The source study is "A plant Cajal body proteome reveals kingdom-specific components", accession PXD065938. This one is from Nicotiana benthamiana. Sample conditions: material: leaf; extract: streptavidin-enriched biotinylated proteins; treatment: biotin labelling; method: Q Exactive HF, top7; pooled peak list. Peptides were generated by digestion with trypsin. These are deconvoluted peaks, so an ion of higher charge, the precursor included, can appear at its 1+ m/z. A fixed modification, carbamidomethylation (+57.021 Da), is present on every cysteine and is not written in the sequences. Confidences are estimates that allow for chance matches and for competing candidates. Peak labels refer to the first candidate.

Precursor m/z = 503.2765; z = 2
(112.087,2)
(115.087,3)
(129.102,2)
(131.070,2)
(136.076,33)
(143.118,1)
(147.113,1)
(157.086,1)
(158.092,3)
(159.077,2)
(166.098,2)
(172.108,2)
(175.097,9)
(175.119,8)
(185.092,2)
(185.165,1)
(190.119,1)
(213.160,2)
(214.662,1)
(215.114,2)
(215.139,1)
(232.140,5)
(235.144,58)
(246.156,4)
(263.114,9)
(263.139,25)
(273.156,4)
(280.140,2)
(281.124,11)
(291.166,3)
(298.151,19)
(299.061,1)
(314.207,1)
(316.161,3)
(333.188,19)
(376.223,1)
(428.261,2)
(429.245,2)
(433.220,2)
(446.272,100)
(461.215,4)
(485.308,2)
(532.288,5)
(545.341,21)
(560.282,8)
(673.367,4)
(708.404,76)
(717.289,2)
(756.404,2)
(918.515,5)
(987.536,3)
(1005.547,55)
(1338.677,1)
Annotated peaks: y1 = 175.119; y2 = 232.140; y3 = 333.188; b6 = 673.367; y1-NH3 = 158.092; y2-NH3 = 215.114; y3-NH3 = 316.161; b7-H2O = 756.404; a2 = 143.118; precursor = 1005.547; imm. R-NH3 = 112.087
Leading candidate: IGGW[Dioxidation]VKTGR
P(correct): 35%
Other candidates: STGRTIGTGR (prob. 30%)
The fragments do not clearly separate these candidates.